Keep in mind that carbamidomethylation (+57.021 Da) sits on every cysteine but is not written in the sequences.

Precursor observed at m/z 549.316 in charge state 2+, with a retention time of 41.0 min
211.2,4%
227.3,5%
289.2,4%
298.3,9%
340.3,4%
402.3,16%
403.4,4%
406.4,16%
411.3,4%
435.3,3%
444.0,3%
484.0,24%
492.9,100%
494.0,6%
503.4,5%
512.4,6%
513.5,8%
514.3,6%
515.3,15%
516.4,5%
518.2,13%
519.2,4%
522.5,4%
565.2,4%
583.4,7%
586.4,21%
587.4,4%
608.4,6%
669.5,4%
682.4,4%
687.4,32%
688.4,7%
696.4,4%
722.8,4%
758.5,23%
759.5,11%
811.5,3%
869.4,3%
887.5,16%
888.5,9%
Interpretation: LPEATAIINR
Probability: 0.99
Close rivals: none in contention
Formula: C48H84N14O15; Calculated monoisotopic mass: 1096.6241 Da; Intensity explained: 76%; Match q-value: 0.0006; Species: Pseudomonas putida; Observed mass: 1096.617 Da; Order not shown by the fragments: N9-R10
Identified fragments: 492.9 (y9 2+); 687.4 (y6); 484.0 (y9-H2O 2+); 758.5 (y7); 586.4 (y5); 887.5 (y8); 402.3 (y3); 515.3 (y4); 759.5 (y7 iso1); 888.5 (y8 iso1); 583.4 (b6); 688.4 (y6 iso1); 512.4 (b5); 516.4 (y4 iso1); 211.2 (b2); 289.2 (y2); 411.3 (b4); 403.4 (y3 iso1); 587.4 (y5 iso1); 340.3 (b3); 696.4 (b7); 669.5 (y6-H2O); 869.4 (y8-H2O)

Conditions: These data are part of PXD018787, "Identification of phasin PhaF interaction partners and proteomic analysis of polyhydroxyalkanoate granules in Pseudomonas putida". The origin of the sample is Pseudomonas putida KT2440. Sample details: strain: KT2440; material: PHA granules; medium: M63 nitrogen-limited minimal medium with 15 mM sodium octanoate; time: 24 hours; extract: sucrose gradient granule isolation. Digest: trypsin. Precursors were fragmented using CID; instrument: LTQ Orbitrap Velos. The fragment scans are low resolution (about ±0.5 m/z).